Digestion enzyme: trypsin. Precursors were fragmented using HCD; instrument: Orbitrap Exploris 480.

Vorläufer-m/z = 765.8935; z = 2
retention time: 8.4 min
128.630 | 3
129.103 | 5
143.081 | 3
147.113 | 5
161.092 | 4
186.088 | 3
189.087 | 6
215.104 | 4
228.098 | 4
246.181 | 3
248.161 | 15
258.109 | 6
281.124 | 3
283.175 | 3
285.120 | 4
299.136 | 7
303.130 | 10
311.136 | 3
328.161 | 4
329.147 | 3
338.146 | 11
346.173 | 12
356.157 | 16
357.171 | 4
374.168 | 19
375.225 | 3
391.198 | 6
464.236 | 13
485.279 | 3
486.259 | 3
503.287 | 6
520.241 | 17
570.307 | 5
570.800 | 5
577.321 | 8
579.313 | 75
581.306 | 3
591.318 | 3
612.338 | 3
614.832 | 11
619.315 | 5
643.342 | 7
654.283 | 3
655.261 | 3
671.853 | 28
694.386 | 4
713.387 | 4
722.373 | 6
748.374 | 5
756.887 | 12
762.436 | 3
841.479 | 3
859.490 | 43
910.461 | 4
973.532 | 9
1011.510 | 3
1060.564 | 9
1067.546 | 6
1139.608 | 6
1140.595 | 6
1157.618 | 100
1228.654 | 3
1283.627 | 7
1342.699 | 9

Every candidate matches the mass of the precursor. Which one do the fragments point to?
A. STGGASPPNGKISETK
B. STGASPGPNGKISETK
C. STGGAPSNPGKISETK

STGGAPSNPGKISETK, option C.

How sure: 99%
Peaks accounted for: 129.103 is y1-H2O | 147.113 is y1 | 161.092 is a2 | 186.088 is internal GGA | 189.087 is b2 | 228.098 is b3-H2O | 248.161 is y2 | 281.124 is internal PSN-H2O | 283.175 is internal PGK | 285.120 is b4-H2O | 299.136 is internal PSN | 303.130 is b4 | 346.173 is a5 | 356.157 is b5-H2O | 374.168 is b5 | 464.236 is y4 | 570.307 is y11-H2O^2+ | 570.800 is y11-NH3^2+ | 577.321 is y5 | 579.313 is y11^2+ | 581.306 is internal PSNPGK | 612.338 is internal PGKISE | 614.832 is y12^2+ | 643.342 is y13^2+ | 654.283 is b8-H2O | 671.853 is y14^2+ | 722.373 is y15^2+ | 756.887 is precursor-H2O^2+ | 762.436 is y7 | 841.479 is y8-H2O | 859.490 is y8 | 973.532 is y9 | 1060.564 is y10 | 1067.546 is b12 | 1139.608 is y11-H2O | 1140.595 is y11-NH3 | 1157.618 is y11 | 1228.654 is y12 | 1283.627 is b14 | 1342.699 is y14